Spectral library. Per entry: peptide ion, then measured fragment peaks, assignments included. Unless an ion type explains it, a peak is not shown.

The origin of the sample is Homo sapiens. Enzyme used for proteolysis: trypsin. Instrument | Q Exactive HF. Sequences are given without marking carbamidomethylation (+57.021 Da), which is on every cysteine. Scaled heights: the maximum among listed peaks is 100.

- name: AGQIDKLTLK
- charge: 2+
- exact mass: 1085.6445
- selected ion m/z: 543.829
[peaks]
101.071 ... 23 = a2+
129.066 ... 14 = b2+
129.103 ... 100 = y1-H2O+
147.113 ... 22 = y1+
257.125 ... 29 = b3+
361.244 ... 15 = y3+
471.287 ... 12 = y8-NH3++
508.316 ... 19 = y9++
717.457 ... 25 = y6+
830.537 ... 18 = y7+
END
Match probability: 0.99

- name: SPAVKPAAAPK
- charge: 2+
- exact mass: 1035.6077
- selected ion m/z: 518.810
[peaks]
129.102 ... 100 = y1-H2O+
130.086 ... 12 = y1-NH3+
147.113 ... 44 = y1+
185.092 ... 16 = b2+
238.119 ... 10 = b3-H2O+
242.151 ... 10 = b5++
244.164 ... 48 = y2+
256.129 ... 20 = b3+
311.170 ... 15 = PAAA internal
333.198 ... 8 = y7-NH3++
554.330 ... 18 = y6+
682.416 ... 17 = y7+
781.506 ... 10 = y8+
END
Match probability: 0.99

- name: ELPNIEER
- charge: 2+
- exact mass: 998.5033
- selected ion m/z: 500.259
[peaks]
175.118 ... 24 = y1+
212.103 ... 40 = PN internal
215.139 ... 100 = a2+
304.161 ... 18 = y2+
370.683 ... 11 = y6-NH3++
379.194 ... 49 = y6++
546.289 ... 23 = y4+
643.307 ... 15 = y5-NH3+
660.328 ... 41 = y5+
757.380 ... 75 = y6+
END
Match probability: 0.99

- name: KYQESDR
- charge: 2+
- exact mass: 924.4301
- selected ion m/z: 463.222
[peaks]
136.075 ... 14 = imm Y
175.119 ... 27 = y1+
275.135 ... 13 = b4++
377.177 ... 20 = y3+
506.219 ... 46 = y4+
617.249 ... 20 = y5-NH3+
634.282 ... 91 = y5+
797.345 ... 100 = y6+
END
Match probability: 0.99